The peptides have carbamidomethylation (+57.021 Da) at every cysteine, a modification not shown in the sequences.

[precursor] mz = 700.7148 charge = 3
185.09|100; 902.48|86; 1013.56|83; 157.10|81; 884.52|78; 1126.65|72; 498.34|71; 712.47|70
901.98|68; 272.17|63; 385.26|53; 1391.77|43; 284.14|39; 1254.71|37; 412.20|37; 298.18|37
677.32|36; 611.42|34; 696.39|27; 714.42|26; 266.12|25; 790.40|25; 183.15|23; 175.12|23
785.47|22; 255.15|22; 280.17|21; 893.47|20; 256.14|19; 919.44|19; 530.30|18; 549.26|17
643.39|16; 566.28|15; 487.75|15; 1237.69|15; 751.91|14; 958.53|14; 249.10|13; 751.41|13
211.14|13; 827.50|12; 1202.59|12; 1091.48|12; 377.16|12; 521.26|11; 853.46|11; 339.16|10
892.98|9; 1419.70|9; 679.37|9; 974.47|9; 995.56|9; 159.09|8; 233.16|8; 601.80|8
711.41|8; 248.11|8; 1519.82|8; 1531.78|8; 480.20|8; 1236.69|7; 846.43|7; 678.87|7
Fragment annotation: 175.12 -> y1, 272.17 -> y2, 385.26 -> y3, 498.34 -> y4, 611.42 -> y5, 712.47 -> y6, 827.50 -> y7, 884.52 -> y8, 1013.56 -> y9, 1126.65 -> y10, 1254.71 -> y11, 1391.77 -> y12, 696.39 -> y12^2+, 1519.82 -> y13, 853.46 -> y14^2+, 901.98 -> y15^2+, 958.53 -> y16^2+, 185.09 -> b2, 298.18 -> b3, 846.43 -> b7, 487.75 -> b8^2+, 255.15 -> y2-NH3, 995.56 -> y9-H2O, 1236.69 -> y11-H2O, 1237.69 -> y11-NH3, 751.41 -> y13-H2O^2+, 751.91 -> y13-NH3^2+, 892.98 -> y15-H2O^2+, 893.47 -> y15-NH3^2+, 280.17 -> b3-H2O, 157.10 -> a2, 183.15 -> int(PL-CO), 211.14 -> int(PL), 256.14 -> int(PW-CO), 266.12 -> int(QH), 284.14 -> int(PW), 412.20 -> int(PWQ), 549.26 -> int(PWQH), 677.32 -> int(PWQHQ), 790.40 -> int(PWQHQL), 159.09 -> imm W, 902.48 -> y15^2+ 13C
Plausible peptides:
#1 SPLPWQHQLEGDTLIIPR - very high
PTMs: none
Formula: C96H150N26O27
Monoisotopic mass: 2099.1164 Da
Matched intensity: 84%
Cleavages seen: 16 of 17
Measured neutral mass: 2099.123 Da
Stretches of unproven order: S1-P2

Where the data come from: The biological source of the sample is Sus scrofa domesticus. Experimental condition: material: decellularized heart extracellular matrix hydrogel. The protease here was trypsin. The spectra come from Q Exactive HF, and fragmentation was by HCD.